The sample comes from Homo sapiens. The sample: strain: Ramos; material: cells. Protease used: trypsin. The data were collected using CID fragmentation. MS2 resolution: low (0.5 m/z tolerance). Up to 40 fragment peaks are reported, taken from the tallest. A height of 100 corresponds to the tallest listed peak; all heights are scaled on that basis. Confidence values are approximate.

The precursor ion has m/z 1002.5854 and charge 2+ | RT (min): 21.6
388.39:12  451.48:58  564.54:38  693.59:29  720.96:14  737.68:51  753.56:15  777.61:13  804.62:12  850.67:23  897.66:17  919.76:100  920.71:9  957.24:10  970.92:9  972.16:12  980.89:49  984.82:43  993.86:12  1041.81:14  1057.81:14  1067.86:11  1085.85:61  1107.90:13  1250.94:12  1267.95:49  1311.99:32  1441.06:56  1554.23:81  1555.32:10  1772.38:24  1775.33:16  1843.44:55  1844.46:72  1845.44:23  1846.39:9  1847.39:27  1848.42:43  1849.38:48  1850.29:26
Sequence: [TMTpro]-K[TMTpro]C[Carbamidomethyl]STPEEIK[TMTpro] (confident)
Modifications: a TMTpro tag on the N-terminus, a TMTpro tag on K1, carbamidomethylation on C2 and a TMTpro tag on K9 | Calculated monoisotopic mass: 2003.1543 Da | Error: +1.0 ppm | Cleavages seen: 7 of 8 | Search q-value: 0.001 | Organism: Homo sapiens | Observed mass: 2003.156 Da | Stretches of unproven order: P5-E6
Fragment matches: 451.48 y1; 564.54 y2; 693.59 y3; 737.68 b1; 777.61 b8²⁺; 804.62 y4-H2O; 897.66 b2; 919.76 y5; 920.71 y5 M+1; 984.82 b3; 993.86 p-H2O²⁺; 1057.81 a4; 1067.86 b4-H2O; 1085.85 b4; 1107.90 y7; 1250.94 y8-NH3; 1267.95 y8; 1311.99 b6; 1441.06 b7; 1554.23 b8; 1555.32 b8 M+1